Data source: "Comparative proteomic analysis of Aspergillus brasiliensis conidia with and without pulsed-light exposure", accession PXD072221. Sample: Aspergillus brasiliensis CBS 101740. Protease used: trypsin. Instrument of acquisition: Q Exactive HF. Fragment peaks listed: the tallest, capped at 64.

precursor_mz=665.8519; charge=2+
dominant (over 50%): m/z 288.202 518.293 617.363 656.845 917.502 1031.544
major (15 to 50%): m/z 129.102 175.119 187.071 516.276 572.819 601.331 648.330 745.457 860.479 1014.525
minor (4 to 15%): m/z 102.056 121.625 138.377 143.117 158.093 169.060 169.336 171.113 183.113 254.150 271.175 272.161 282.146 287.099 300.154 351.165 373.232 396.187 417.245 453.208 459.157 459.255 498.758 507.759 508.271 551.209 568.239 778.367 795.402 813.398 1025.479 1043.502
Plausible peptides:
  EGLNGDKVTEIR (very high, 99%)
Mods: none | Molecular formula: C55H95N17O21 | Calculated mass: 1329.6888 Da | Precursor mass error: +0.3 ppm | Intensity explained: 88% | Cleavages seen: 11 of 11 | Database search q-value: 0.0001 | Protein: Nephrocystin 3-like N-terminal domain-containing protein (ASPBRDRAFT_211648, A0A1L9U3L0) | Protein's organism: Aspergillus brasiliensis | Neutral mass: 1329.689 Da | Stretches of unproven order: none
Peaks accounted for: 102.056: a1 | 143.117: internal-GL-CO | 158.093: y1-NH3 | 169.060: b2-H2O | 171.113: internal-GL | 175.119: y1 | 187.071: b2 | 271.175: y2-NH3 | 272.161: a3 | 282.146: b3-H2O | 287.099: internal-NGD | 288.202: y2 | 300.154: b3 | 373.232: y6++ | 396.187: b4-H2O | 417.245: y3 | 453.208: b5-H2O | 459.255: y8++ | 507.759: y9-NH3++ | 516.276: y9++ | 518.293: y4 | 568.239: b6-H2O | 572.819: y10++ | 601.331: y11++ | 617.363: y5 | 656.845: prec-H2O++ | 745.457: y6 | 795.402: b8-H2O | 860.479: y7 | 917.502: y8 | 1014.525: y9-NH3 | 1025.479: b10-H2O | 1031.544: y9 | 1043.502: b10